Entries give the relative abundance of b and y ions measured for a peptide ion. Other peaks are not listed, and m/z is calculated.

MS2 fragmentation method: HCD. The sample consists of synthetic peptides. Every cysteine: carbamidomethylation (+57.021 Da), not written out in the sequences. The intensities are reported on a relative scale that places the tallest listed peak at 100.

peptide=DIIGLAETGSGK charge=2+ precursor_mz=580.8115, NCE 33
147.113 2 y1+
204.134 5 y2+
229.118 66 b2+
291.166 8 y3+
342.202 7 b3+
348.188 15 y4+
381.703 4 y8++
399.224 19 b4+
449.235 26 y5+
466.756 6 y10++
512.308 2 b5+
578.278 22 y6+
649.315 55 y7+
762.399 19 y8+
819.421 100 y9+
932.505 36 y10+

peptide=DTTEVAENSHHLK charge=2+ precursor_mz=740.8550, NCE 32
147.113 8 y1+
217.082 14 b2+
260.197 10 y2+
318.130 8 b3+
397.256 22 y3+
432.720 2 y7++
447.172 31 b4+
468.238 4 y8++
517.773 9 y9++
534.315 9 y4+
546.241 8 b5+
582.294 6 y10++
611.260 1 b11++
617.278 3 b6+
621.347 9 y5+
632.818 19 y11++
667.802 2 b12++
683.341 6 y12++
735.390 22 y6+
746.320 1 b7+
864.432 31 y7+
935.469 100 y8+
947.395 2 b9+
1034.538 43 y9+
1084.454 2 b10+
1163.580 19 y10+
1221.513 5 b11+
1264.628 9 y11+
1334.597 2 b12+

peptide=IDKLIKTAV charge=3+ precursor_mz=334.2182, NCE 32
118.086 77 y1+
189.123 32 y2+
229.118 9 b2+
290.171 18 y3+
357.213 90 b3+
386.768 9 y7++
418.266 100 y4+
444.282 13 y8++
470.297 55 b4+
531.350 47 y5+
583.381 9 b5+
644.434 31 y6+

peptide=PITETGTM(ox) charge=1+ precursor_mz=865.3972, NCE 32
166.053 79 y1+
211.144 82 b2+
267.101 67 y2+
312.192 91 b3+
324.122 38 y3+
425.170 100 y4+
441.234 98 b4+
542.282 58 b5+
554.213 11 y5+
599.304 18 b6+
655.260 21 y6+
700.351 21 b7+

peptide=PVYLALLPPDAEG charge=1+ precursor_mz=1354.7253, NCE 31
197.128 7 b2+
360.192 18 b3+
473.276 14 b4+
488.199 8 y5+
544.313 51 b5+
585.251 100 y6+
657.397 46 b6+
698.336 3 y7+
770.481 4 b7+

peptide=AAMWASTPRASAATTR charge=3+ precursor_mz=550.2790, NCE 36
143.081 7 b2+
175.119 15 y1+
274.122 4 b3+
276.167 1 y2+
448.251 1 y4+
465.759 10 y9++
516.283 6 y10++
559.799 31 y11++
595.318 100 y12++
606.321 4 y6+
677.358 7 y7+
688.357 90 y13++
753.878 29 y14++
789.396 5 y15++
1201.578 1 b12+

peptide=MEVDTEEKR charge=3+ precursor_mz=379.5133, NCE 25
152.111 1 y2++
175.119 13 y1+
216.632 6 y3++
261.090 29 b2+
281.153 2 y4++
303.214 28 y2+
331.677 64 y5++
389.190 51 y6++
432.257 28 y3+
438.725 100 y7++
475.186 2 b4+
503.246 70 y8++
561.299 23 y4+
662.347 39 y5+
777.374 71 y6+
876.442 2 y7+

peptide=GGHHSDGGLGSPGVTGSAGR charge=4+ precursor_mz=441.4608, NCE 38
115.050 3 b2+
175.119 53 y1+
195.088 26 b4++
232.140 13 y2+
252.109 17 b3+
303.178 22 y3+
353.139 14 b8++
389.168 15 b4+
390.210 30 y4+
409.681 14 b9++
438.191 20 b10++
447.231 100 y5+
476.200 11 b5+
481.707 12 b11++
548.279 95 y6+
591.227 5 b6+
647.347 9 y7+
648.248 4 b7+
704.369 13 y8+
705.270 26 b8+
818.354 13 b9+
875.375 13 b10+
962.407 11 b11+

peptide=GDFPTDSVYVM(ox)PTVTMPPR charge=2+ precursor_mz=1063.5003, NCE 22
369.224 57 y3+
601.313 16 y5+
633.251 8 b6+
720.284 5 b7+
819.352 32 b8+
898.482 64 y8+
903.942 100 y16++
977.476 34 y17++
982.415 21 b9+
1045.517 57 y9+
1081.484 20 b10+
1144.585 38 y10+
1228.519 30 b11+
1307.649 80 y11+
1406.717 14 y12+
1493.749 17 y13+
1608.776 5 y14+
1757.776 29 b16+

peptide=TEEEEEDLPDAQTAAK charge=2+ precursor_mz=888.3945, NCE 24
147.113 2 y1+
218.150 5 y2+
231.098 15 b2+
289.187 4 y3+
360.140 11 b3+
390.235 7 y4+
489.183 10 b4+
518.293 4 y5+
589.330 5 y6+
618.225 9 b5+
704.357 3 y7+
747.268 6 b6+
773.349 5 y14++
801.410 100 y8+
862.295 15 b7+
914.494 17 y9+
975.379 16 b8+
1029.521 21 y10+
1158.564 17 y11+
1287.606 12 y12+
1416.649 6 y13+
1545.692 4 y14+

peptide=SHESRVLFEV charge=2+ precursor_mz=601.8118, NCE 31
118.086 9 y1+
225.098 99 b2+
247.129 8 y2+
299.141 6 b5++
348.675 14 b6++
354.141 25 b3+
394.197 9 y3+
405.217 45 b7++
441.173 2 b4+
478.751 54 b8++
543.272 100 b9++
558.296 42 y9++
597.274 7 b5+
696.342 11 b6+
762.451 3 y6+
809.426 37 b7+
849.483 31 y7+
956.495 30 b8+
978.525 82 y8+
1085.537 14 b9+